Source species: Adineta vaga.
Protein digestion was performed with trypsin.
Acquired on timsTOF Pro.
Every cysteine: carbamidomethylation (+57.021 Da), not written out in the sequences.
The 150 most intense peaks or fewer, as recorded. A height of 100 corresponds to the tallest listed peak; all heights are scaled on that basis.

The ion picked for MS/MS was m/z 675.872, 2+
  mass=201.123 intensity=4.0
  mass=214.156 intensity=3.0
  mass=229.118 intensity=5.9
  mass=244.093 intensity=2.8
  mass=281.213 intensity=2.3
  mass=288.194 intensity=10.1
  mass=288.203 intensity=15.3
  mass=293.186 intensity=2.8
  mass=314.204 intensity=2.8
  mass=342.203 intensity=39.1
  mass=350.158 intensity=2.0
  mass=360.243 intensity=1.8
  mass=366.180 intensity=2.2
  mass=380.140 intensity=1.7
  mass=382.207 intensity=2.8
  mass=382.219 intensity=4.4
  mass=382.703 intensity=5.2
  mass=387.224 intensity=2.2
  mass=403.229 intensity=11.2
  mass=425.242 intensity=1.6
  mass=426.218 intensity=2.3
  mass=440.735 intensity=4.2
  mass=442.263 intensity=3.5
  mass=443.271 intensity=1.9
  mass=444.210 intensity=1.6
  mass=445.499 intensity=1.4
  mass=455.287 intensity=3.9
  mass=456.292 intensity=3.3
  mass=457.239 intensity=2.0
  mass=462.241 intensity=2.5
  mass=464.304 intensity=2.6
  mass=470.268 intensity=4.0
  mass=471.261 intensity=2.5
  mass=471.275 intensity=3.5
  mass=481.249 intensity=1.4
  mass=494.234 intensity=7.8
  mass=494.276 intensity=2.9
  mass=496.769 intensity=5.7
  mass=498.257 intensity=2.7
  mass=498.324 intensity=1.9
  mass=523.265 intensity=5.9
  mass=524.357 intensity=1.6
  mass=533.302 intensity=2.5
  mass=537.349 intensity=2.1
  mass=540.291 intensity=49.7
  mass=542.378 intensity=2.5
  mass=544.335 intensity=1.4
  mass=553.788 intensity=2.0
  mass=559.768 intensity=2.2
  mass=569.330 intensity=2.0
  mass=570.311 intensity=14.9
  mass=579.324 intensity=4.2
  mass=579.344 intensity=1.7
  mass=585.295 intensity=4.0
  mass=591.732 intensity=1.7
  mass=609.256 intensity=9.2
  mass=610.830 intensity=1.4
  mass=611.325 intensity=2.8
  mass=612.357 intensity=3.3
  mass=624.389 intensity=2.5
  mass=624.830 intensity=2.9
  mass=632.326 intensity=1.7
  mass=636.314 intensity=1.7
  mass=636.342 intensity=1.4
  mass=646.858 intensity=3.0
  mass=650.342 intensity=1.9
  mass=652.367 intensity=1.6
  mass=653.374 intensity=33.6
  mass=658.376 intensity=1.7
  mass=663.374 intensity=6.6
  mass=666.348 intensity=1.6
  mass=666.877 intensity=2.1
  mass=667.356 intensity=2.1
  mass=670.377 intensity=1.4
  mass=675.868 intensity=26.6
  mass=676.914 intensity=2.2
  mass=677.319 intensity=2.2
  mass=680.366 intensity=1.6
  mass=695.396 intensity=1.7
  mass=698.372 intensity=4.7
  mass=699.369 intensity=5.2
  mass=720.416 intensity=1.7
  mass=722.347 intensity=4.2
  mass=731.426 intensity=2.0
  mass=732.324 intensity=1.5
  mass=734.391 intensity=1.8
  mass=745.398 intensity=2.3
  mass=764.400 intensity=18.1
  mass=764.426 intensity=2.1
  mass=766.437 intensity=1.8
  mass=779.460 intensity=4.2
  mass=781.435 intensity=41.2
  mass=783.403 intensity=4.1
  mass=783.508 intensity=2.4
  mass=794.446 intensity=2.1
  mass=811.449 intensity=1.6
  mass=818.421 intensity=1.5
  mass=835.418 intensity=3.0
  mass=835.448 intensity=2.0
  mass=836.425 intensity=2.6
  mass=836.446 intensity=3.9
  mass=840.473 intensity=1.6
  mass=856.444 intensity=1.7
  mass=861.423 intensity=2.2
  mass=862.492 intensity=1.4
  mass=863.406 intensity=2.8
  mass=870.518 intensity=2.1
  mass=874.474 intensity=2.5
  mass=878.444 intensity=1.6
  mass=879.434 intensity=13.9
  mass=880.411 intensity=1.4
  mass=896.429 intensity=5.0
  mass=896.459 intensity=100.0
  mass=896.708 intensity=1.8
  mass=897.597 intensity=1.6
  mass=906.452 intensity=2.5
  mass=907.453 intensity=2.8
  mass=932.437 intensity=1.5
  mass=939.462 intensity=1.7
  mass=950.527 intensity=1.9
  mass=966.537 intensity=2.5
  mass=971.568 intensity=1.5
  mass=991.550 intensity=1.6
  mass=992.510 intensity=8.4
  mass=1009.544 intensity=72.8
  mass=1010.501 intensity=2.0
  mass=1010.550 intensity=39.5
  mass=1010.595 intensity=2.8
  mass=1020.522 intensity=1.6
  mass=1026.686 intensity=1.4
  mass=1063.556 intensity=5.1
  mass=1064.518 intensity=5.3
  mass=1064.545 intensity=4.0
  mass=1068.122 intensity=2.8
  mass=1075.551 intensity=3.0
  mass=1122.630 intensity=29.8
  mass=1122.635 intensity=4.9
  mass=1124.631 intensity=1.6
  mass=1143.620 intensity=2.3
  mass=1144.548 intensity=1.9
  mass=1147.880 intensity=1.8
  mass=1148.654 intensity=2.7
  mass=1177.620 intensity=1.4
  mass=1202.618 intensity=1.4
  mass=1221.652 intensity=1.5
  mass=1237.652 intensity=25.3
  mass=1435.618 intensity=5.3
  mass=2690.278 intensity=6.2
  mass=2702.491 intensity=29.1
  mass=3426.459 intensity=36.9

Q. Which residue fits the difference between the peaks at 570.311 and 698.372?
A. The interval measures 128.061 and matches glutamine (Q), residue mass 128.059.

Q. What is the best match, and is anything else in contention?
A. LDILDQLHDIR
Confidence in the match: very strong, 99%
Other candidates: -

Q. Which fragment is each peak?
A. 201.123 = a2, 229.118 = b2, 244.093 = internal-DQ, 288.203 = y2, 314.204 = a3, 342.203 = b3, 366.180 = internal-LHD, 382.219 = y6-H2O 2+, 382.703 = y6-NH3 2+, 403.229 = y3, 455.287 = b4, 494.234 = internal-DQLH, 496.769 = y8-NH3 2+, 523.265 = y4-NH3, 540.291 = y4, 570.311 = b5, 636.342 = y5-NH3, 653.374 = y5, 666.877 = precursor-H2O 2+, 667.356 = precursor-NH3 2+, 670.377 = a6, 680.366 = b6-H2O, 698.372 = b6, 764.400 = y6-NH3, 781.435 = y6, 811.449 = b7, 878.444 = y7-H2O, 879.434 = y7-NH3, 896.459 = y7, 992.510 = y8-NH3, 1009.544 = y8, 1010.550 = y8 M+1, 1063.556 = b9, 1122.630 = y9, 1237.652 = y10

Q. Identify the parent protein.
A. Uncharacterized protein (BJG266_LOCUS3710, A0A814W3M8, Adineta steineri), residues 906 to 916 (other genes whose proteins hold it: 6).

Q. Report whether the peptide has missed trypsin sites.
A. Zero.